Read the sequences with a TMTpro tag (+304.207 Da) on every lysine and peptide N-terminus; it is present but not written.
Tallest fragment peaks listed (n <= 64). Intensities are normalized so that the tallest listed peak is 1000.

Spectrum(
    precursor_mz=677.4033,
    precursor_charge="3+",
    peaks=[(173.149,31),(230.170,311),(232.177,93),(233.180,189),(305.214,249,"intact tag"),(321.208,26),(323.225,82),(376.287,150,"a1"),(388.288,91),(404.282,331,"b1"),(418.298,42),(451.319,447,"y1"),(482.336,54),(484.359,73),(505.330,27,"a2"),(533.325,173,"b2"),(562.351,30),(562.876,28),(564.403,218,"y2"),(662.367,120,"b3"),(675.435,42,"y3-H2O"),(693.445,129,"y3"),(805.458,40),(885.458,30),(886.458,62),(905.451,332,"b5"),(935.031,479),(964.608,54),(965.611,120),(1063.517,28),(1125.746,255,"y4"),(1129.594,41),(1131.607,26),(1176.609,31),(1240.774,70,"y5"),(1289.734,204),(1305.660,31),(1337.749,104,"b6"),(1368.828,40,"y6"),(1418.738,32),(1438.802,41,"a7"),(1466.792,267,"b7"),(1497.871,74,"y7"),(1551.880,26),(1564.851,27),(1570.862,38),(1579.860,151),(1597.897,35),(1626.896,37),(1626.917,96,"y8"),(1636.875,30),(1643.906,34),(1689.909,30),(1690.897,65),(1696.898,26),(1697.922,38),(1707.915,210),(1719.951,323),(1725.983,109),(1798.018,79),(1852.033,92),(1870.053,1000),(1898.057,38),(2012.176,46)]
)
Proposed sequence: VEEQDKEIK, probability 99%
PTMs: only the fixed ones
Chemical formula: C71[13C]21H155N15[15N]6O28
Monoisotopic mass: 2029.1877 Da
Precursor mass error: +0.2 ppm
From protein: Collagen alpha-1(XIV) chain (Col14a1, Q80X19)
Location: 339-347
Organism: Mus musculus

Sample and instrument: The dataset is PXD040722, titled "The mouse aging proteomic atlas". The sample was obtained from Mus musculus. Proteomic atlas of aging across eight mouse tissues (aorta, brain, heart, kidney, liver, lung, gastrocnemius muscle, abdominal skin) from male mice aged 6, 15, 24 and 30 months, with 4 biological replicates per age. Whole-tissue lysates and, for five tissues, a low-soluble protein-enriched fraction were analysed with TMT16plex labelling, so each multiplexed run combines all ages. The sample: strain: C57BL/6J; genotype: wild type; mixed in run: ages 6, 15, 24 and 30 months. Cleaved with trypsin. Spectra from Orbitrap Fusion Lumos.